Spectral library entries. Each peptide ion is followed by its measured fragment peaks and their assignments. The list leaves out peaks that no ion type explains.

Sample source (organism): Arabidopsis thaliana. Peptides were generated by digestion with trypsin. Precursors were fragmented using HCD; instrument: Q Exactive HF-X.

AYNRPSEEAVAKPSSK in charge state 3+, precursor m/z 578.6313
102.0552;2871 <imm. E>
112.0872;1075 <imm. R-NH3>
129.1022;6123 <y_1-H2O>
130.0860;1367 <y_1-NH3>
136.0755;10000 <imm. Y>
143.1178;1755 <int. AV-CO>
147.1124;1967 <y_1>
171.1126;1437 <int. AV>
200.1382;1384 <int. AK>
207.1126;5181 <a_2>
234.1440;1041 <y_2>
235.1061;1068 <b_2>
400.2193;1605 <y_4-H2O>
418.2311;8423 <y_4>
474.2150;1804 <b_8²⁺>
546.3262;1777 <y_5>
617.3617;5029 <y_6>
716.4292;2007 <y_7>
750.3957;2214 <y_14²⁺>
787.4738;1110 <y_8>
818.3839;3027 <b_7>
947.4200;3171 <b_8>
1018.4583;3005 <b_9>
Match probability: 99%

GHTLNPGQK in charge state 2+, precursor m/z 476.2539
101.0712;282 <imm. Q>
110.0714;10000 <imm. H>
129.1023;1144 <y_1-H2O>
130.0861;288 <y_1-NH3>
147.1124;353 <y_1>
167.0921;697 <a_2>
195.0879;1155 <b_2>
296.1351;248 <b_3>
429.2473;865 <y_4>
757.4161;311 <y_7>
Match probability: 90%

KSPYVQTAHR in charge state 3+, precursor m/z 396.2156
101.0714;463 <imm. Q>
110.0715;10000 <imm. H>
136.0756;7739 <imm. Y>
175.1189;1700 <y_1>
312.1766;443 <y_2>
476.2559;1288 <b_4>
484.2625;1049 <y_4>
595.2929;686 <y_5-NH3>
612.3228;761 <y_5>
711.3895;475 <y_6>
Match probability: 99%